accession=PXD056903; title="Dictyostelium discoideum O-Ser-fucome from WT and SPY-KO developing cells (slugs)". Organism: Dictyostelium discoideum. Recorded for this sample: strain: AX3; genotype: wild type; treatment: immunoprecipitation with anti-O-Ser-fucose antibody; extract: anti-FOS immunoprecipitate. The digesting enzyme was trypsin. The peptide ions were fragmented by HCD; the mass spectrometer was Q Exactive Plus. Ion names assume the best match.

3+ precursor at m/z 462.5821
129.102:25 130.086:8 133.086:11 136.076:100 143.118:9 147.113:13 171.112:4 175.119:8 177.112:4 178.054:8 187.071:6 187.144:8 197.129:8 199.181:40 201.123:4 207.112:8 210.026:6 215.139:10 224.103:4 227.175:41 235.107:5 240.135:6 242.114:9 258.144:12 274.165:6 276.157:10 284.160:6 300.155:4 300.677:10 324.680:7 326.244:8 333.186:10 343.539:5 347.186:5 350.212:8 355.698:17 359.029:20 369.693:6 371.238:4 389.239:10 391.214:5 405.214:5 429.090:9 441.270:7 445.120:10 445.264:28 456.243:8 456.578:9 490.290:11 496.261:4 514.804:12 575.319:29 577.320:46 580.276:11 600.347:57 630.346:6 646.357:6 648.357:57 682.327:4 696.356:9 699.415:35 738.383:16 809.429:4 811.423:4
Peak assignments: 136.076 is imm Y, 648.357 is y6+, 577.320 is y5+, 575.319 is b5+, 129.102 is y1-H2O+, 738.383 is b6+, 147.113 is y1+, 258.144 is y2-H2O+, 490.290 is y4+, 276.157 is y2+, 389.239 is y3+, 456.578 is p-H2O+++, 130.086 is y1-NH3+, 324.680 is y6++, 630.346 is y6-H2O+, 369.693 is b6++, 405.214 is b7++, 811.423 is y7+, 300.155 is internal-ADL
Candidate sequences:
* FKADLYASTLEK	0.99
Modifications: none | Chemical formula: C64H100N14O20 | Monoisotopic mass: 1384.7238 Da | Precursor mass error: +0.5 ppm | Species: Dictyostelium discoideum | Neutral mass: 1384.724 Da